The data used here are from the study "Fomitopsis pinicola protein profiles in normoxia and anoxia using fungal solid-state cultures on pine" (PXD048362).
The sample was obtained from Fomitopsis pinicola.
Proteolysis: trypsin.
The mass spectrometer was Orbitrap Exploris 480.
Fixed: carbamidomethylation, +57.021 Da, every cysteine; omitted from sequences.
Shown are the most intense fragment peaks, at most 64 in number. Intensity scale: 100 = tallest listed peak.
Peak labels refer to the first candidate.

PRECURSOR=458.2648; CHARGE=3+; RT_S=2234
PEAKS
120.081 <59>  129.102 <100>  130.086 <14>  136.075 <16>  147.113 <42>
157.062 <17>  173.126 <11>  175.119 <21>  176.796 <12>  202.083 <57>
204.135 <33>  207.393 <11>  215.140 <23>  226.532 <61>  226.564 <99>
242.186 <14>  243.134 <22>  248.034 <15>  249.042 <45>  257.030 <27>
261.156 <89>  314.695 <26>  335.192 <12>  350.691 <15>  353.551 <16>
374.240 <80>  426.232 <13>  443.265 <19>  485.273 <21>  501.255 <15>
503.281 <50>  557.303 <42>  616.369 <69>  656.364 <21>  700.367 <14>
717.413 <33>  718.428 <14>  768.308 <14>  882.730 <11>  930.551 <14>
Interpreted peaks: 147.113: y1 +K; 204.135: y2 +G; 261.156: y3 +G; 374.240: y4 +L; 503.281: y5 +E; 616.369: y6 +L; 717.413: y7 +T; 202.083: b2 +SN; 443.265: b4 +LK; 557.303: b5 +N; 656.364: b6 +V; 129.102: y1-H2O; 130.086: y1-NH3; 485.273: y5-H2O; 426.232: b4-NH3; 215.140: TL internal; 242.186: LK internal; 243.134: LE internal
Rank 1: SNLKNVTLELGGK - 99%
Modifications: none; Chemical formula: C59H105N17O20; Mass error: +0.3 ppm; Matched intensity: 58%